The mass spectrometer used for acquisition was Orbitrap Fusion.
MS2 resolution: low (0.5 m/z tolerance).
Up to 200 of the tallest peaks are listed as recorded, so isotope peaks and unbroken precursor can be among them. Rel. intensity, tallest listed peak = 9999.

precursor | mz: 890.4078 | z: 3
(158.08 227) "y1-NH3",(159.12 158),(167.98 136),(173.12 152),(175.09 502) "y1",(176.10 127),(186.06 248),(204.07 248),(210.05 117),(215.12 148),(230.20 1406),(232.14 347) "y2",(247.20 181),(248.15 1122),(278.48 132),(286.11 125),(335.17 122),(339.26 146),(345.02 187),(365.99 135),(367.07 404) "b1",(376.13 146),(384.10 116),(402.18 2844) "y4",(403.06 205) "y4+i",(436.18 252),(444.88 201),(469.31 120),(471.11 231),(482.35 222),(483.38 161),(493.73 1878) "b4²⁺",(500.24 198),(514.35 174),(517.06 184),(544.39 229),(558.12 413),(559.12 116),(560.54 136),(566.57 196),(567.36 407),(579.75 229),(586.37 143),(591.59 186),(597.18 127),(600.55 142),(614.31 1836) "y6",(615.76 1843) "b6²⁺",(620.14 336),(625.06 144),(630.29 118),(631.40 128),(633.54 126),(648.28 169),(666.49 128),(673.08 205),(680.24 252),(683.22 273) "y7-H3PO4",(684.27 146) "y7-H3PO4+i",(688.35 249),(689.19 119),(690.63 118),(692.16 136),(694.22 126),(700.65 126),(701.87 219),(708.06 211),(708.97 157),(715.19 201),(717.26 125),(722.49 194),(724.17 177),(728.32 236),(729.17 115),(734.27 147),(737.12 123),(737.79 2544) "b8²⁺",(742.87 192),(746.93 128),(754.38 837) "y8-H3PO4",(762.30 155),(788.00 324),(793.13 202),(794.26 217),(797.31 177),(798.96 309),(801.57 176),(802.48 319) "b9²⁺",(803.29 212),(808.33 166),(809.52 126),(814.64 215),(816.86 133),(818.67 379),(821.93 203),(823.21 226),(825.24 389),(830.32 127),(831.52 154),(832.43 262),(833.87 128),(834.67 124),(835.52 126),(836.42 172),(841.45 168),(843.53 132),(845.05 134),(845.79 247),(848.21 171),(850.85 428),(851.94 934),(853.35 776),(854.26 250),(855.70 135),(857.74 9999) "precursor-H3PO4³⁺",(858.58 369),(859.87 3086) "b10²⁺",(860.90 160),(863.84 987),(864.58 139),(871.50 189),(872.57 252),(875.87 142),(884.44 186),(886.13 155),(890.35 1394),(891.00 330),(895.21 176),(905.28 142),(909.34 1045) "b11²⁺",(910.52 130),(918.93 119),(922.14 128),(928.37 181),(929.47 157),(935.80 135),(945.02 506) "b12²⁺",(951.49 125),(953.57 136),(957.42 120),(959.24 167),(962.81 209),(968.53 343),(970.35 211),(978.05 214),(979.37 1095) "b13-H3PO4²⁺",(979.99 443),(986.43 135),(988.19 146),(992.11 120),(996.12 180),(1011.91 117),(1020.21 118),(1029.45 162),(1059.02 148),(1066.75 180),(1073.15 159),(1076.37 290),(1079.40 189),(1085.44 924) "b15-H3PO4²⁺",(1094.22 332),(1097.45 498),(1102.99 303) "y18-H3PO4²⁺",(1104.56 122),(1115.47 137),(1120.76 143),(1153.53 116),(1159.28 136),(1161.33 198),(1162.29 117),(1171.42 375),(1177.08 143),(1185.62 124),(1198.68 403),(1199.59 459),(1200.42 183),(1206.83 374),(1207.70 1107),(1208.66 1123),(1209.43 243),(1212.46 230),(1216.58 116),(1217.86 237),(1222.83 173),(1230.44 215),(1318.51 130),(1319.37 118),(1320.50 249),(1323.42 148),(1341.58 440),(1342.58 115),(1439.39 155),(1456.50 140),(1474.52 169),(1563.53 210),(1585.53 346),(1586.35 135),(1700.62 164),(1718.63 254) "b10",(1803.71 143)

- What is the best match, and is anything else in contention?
  [TMT6plex]-HFK[TMT6plex]DEDEDEDVAS[Phospho]PDGLGR (0.99)

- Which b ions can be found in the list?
  b1, b4, b6, b8, b9, b10, b11 and b12.

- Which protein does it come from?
  Zinc finger and BTB domain-containing protein 7A (ZBTB7A, O95365), residues 537 to 555.

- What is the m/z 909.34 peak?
  The peak at m/z 909.34 is the ion b11²⁺, which here means the first 11 residues (HFKDEDEDEDV), charge 2+.